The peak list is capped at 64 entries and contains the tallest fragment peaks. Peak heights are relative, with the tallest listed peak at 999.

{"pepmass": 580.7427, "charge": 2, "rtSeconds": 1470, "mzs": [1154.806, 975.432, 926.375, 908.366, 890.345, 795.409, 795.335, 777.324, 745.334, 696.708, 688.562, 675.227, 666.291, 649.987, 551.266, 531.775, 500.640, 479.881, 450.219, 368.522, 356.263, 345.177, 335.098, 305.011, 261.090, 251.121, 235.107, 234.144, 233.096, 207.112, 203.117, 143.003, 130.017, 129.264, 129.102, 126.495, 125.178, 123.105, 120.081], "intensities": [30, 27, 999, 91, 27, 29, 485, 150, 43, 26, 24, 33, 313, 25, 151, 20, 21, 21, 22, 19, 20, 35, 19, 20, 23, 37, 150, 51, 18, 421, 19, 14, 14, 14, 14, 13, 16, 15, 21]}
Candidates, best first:
- SFMEDTSESK: 99%
Modifications: none; Molecular formula: C47H73N11O21S; Precursor error: +0.5 ppm; Cleavages seen: 6 of 9; Observed mass: 1159.471 Da
Interpreted peaks: 234.144 -> y2 | 450.219 -> y4 | 551.266 -> y5 | 666.291 -> y6 | 795.335 -> y7 | 926.375 -> y8 | 235.107 -> b2 | 129.102 -> y1-H2O | 345.177 -> y3-H2O | 777.324 -> y7-H2O | 908.366 -> y8-H2O | 207.112 -> a2 | 233.096 -> int. ME-CO | 261.090 -> int. ME | 120.081 -> Imm-F

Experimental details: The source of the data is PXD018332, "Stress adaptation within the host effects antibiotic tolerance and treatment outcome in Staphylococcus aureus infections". The sample was taken from Staphylococcus aureus. Conditions of this sample: extract: insoluble protein fraction, trypsin digest. Digestion enzyme: trypsin. Instrument of acquisition: Q Exactive.